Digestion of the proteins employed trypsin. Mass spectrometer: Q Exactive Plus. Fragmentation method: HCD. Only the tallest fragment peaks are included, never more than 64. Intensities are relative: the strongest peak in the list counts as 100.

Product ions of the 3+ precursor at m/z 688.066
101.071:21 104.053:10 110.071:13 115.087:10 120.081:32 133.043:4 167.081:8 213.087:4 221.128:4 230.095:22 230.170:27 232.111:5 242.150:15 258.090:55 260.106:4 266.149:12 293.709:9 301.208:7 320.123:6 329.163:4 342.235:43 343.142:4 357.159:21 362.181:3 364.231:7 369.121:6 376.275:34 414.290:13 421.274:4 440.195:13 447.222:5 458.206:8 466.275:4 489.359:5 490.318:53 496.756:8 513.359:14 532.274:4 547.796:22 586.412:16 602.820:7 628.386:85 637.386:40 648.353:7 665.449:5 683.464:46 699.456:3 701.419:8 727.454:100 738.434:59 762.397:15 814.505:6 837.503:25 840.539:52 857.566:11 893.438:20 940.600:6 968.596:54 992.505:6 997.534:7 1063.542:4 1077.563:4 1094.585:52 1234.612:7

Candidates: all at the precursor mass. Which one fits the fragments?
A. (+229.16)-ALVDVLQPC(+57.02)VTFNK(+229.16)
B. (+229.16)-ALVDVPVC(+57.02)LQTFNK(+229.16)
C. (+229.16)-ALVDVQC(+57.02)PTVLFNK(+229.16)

(A)
Number of matched b and y ions: 15 for A, 9 for B and 8 for C.

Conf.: 0.99
Peak assignments:
* 727.454 = b5
* 628.386 = b4
* 738.434 = y4
* 258.090 = internal-PC(+57.02)
* 968.596 = b7
* 490.318 = y2
* 1094.585 = y7
* 840.539 = b6
* 637.386 = y3
* 376.275 = y1
* 120.081 = imm F
* 230.170 = cleaved tag
* 837.503 = y5
* 230.095 = internal-PC(+57.02)-CO
* 547.796 = y7 2+
* 357.159 = internal-PC(+57.02)V
* 101.071 = imm Q
* 242.150 = internal-LQ
* 513.359 = b3
* 414.290 = b2
* 458.206 = internal-PC(+57.02)VT
* 301.208 = b1
* 997.534 = y6
* 602.820 = y8-H2O 2+
* 940.600 = a7
* 232.111 = internal-C(+57.02)V-CO
* 133.043 = imm C(cam)
* 1077.563 = y7-NH3
* 260.106 = internal-C(+57.02)V
* 699.456 = a5